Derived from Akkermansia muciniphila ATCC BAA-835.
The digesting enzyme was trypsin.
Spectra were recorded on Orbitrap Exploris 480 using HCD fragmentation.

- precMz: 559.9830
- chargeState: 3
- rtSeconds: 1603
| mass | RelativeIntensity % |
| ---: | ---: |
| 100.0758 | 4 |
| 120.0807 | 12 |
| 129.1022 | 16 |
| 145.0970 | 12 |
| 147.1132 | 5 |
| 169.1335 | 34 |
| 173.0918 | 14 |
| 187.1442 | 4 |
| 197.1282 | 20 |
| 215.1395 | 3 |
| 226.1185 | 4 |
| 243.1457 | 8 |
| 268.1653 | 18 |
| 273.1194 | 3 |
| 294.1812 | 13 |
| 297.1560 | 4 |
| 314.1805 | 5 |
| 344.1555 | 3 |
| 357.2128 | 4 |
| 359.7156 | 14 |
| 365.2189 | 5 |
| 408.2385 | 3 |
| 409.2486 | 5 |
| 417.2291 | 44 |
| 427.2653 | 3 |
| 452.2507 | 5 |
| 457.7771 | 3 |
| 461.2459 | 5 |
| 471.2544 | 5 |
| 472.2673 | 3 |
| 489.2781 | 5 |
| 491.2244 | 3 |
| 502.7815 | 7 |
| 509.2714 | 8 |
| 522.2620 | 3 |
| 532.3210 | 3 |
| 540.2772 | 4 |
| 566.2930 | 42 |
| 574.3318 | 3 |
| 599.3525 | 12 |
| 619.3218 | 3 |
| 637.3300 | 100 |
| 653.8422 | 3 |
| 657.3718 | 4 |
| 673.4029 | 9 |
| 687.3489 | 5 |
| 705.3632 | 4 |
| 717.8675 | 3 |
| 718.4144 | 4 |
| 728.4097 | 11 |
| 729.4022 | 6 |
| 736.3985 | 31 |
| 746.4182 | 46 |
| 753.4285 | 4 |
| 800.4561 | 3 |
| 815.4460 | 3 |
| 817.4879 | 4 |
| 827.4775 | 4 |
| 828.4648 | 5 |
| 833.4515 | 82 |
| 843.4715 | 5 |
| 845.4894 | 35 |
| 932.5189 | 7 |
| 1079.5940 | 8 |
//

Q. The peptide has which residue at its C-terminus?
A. Lysine, written K.

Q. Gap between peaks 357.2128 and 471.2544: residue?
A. The distance between the peaks is 114.0416, which fits the residue mass of asparagine (N), 114.0429.

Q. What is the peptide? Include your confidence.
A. ATIANKFVPVAGGSAFK (confidence 99%)

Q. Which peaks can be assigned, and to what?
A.
120.0807  imm(F)
129.1022  y(1)-18
145.0970  a(2)
147.1132  y(1)
169.1335  internal-VP-28
173.0918  b(2)
187.1442  internal-TI-28
197.1282  internal-VP
215.1395  internal-TI
243.1457  internal-NK
268.1653  b(3)-18
273.1194  internal-AGGS
294.1812  y(2)
314.1805  internal-ANK
357.2128  b(4)
365.2189  y(3)
417.2291  y(9)(2+)
427.2653  internal-IANK
452.2507  y(4)
471.2544  b(5)
489.2781  internal-NKFV
509.2714  y(5)
566.2930  y(6)
599.3525  b(6)
619.3218  y(7)-18
637.3300  y(7)
728.4097  b(7)-18
736.3985  y(8)
746.4182  b(7)
753.4285  y(15)(2+)
815.4460  y(9)-18
817.4879  a(8)
827.4775  b(8)-18
828.4648  b(8)-17
833.4515  y(9)
845.4894  b(8)
932.5189  y(10)
1079.5940  y(11)

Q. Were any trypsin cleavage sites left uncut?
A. missed=1; after K6.